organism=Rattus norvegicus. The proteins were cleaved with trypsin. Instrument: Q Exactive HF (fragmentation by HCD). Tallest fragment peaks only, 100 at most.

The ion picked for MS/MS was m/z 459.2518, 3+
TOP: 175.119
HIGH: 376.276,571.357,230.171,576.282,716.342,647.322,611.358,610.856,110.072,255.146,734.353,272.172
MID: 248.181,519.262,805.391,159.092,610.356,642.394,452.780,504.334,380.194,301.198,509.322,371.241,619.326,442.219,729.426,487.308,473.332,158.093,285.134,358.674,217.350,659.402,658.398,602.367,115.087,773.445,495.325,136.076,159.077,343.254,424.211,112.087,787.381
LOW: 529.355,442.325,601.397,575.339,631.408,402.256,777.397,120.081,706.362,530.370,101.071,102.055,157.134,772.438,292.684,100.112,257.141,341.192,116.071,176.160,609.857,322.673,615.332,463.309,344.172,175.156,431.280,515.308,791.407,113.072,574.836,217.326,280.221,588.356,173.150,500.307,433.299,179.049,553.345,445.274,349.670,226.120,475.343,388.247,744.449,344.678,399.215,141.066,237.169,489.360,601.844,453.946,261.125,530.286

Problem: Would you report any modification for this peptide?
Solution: Yes, this peptide has a TMT 6/10/11-plex tag on the N-terminus.

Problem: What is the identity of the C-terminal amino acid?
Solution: Arginine, i.e. R.

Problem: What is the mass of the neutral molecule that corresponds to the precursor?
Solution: M = (m/z − 1.00728) × 3 = 1374.734 Da.

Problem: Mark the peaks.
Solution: immonium R-NH3 at 112.087, y1-NH3 at 158.093, y1 at 175.119, whole tag at 230.171, y2-NH3 at 255.146, y2 at 272.172, y3 at 371.241, b3 at 519.262, y5-H2O at 553.345, y5 at 571.357, b4 at 576.282, a5 at 619.326, y6 at 642.394, b5 at 647.322, a6 at 706.362, b6-H2O at 716.342, y7 at 729.426, b6 at 734.353, a7 at 777.397, b7-H2O at 787.381, b7 at 805.391

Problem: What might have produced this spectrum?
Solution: (+229.16)-SSDGASALSVPR, probability 0.99

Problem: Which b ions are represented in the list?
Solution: b3, b4, b5, b6 and b7.